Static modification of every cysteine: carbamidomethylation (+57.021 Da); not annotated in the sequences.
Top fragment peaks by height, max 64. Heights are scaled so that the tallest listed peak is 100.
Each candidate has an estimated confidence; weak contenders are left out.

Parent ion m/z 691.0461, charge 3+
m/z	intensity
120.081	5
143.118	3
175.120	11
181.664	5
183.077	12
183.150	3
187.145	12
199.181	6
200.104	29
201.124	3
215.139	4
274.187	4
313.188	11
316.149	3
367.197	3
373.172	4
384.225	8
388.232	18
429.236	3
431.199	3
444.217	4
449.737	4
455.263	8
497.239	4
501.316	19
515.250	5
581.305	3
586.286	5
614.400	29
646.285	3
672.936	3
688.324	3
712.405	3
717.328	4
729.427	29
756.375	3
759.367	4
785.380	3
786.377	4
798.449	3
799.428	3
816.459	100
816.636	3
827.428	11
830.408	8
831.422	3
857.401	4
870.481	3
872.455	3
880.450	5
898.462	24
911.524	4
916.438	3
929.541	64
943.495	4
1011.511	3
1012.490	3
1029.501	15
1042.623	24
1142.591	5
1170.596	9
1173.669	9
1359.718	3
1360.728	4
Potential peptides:
1) AQIAASGLDAMLISDLINVR, probability 0.99
Molecular formula: C89H155N25O29S
Precursor mass error: +1.0 ppm
Cleavages seen: 16 of 19
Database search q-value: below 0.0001
Protein match: Probable cytoplasmic peptidase PepQ (pepQ, I6YDN6)
Protein's organism: Mycobacterium tuberculosis
Measured neutral mass: 2070.116 Da
Marked peaks: 175.120 -> y1, 183.077 -> b2-NH3, 200.104 -> b2, 201.124 -> int. IS, 274.187 -> y2, 313.188 -> b3, 316.149 -> int. ISD, 367.197 -> b4-NH3, 373.172 -> int. SGLD, 384.225 -> b4, 388.232 -> y3, 429.236 -> int. LISD, 431.199 -> int. LDAM, 455.263 -> b5, 501.316 -> y4, 581.305 -> b7-H2O, 614.400 -> y5, 712.405 -> b8, 729.427 -> y6, 798.449 -> y7-H2O, 799.428 -> y7-NH3, 816.459 -> y7, 827.428 -> b9, 880.450 -> b10-H2O, 898.462 -> b10, 911.524 -> y8-H2O, 929.541 -> y8, 1012.490 -> b11-NH3, 1029.501 -> b11, 1042.623 -> y9, 1142.591 -> b12, 1173.669 -> y10

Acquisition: Source organism: Mycobacterium tuberculosis H37Rv. Proteolytic enzyme: trypsin. MS/MS acquired on Orbitrap Eclipse.